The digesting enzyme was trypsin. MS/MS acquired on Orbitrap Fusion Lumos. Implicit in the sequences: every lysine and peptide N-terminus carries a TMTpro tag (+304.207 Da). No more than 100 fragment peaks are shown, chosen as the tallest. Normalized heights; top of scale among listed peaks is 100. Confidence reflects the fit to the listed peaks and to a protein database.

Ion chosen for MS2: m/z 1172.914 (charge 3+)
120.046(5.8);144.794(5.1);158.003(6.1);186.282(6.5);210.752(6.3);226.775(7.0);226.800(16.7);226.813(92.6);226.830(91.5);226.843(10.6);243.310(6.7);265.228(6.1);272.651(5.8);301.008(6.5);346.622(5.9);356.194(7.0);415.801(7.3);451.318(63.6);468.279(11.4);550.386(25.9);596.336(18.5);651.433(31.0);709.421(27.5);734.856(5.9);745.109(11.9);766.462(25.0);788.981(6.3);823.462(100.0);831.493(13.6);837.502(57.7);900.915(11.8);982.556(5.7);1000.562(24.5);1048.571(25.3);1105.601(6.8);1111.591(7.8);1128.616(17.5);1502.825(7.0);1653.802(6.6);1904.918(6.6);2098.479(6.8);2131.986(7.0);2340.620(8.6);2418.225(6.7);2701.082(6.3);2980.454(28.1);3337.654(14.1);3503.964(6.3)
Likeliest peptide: YQLNPQGM[Oxidation]DTSNMDVFVQQYADTVK (80%); else YQLNPQGMDTSNM[Oxidation]DVFVQQYADTVK (20%)
Annotation under the best match: int. QLN at 356.19, y1 at 451.32, b1 at 468.28, y2 at 550.39, b2 at 596.34, y3 at 651.43, b3 at 709.42, y4 at 766.46, b4 at 823.46, y5 at 837.50, y6-H2O at 982.56, y6 at 1000.56, b6 at 1048.57, b7 at 1105.60, y7-NH3 at 1111.59, y7 at 1128.62, y10 at 1502.83